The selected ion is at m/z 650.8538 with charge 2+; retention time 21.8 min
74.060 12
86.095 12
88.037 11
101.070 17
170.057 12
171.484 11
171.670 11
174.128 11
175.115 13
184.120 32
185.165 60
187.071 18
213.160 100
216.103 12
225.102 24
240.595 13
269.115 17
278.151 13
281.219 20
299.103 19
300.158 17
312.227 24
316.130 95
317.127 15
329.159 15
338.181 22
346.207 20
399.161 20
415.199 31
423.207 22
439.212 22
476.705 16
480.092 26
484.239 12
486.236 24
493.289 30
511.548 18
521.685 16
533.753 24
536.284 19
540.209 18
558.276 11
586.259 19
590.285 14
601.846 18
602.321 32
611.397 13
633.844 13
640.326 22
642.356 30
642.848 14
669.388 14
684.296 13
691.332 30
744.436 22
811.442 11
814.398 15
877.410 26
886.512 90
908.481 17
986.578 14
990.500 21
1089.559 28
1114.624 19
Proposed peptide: WEVAALQSQLR - 0.99
Mods: none
Formula: C58H93N17O17
Monoisotopic mass: 1299.6935 Da
Share of listed intensity explained: 25%
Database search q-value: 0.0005
Precursor neutral mass: 1299.693 Da
Order taken from the database: L6-R11
Matched peaks:
- imm L/I, 86.095
- imm Q, 101.070
- int. EVA, 300.158
- b2, 316.130
- b3, 415.199
- b4, 486.236
- y9^2, 493.289
- y6, 744.436
- y8, 886.512
- y10, 1114.624

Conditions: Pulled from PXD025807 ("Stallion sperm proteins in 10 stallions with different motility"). This one is from Equus caballus. Recorded for this sample: material: spermatozoa; method: reversed-phase UHPLC, positive ESI, Q-TOF, auto MS/MS, label-free. The protease here was trypsin. Spectra were acquired by CID fragmentation.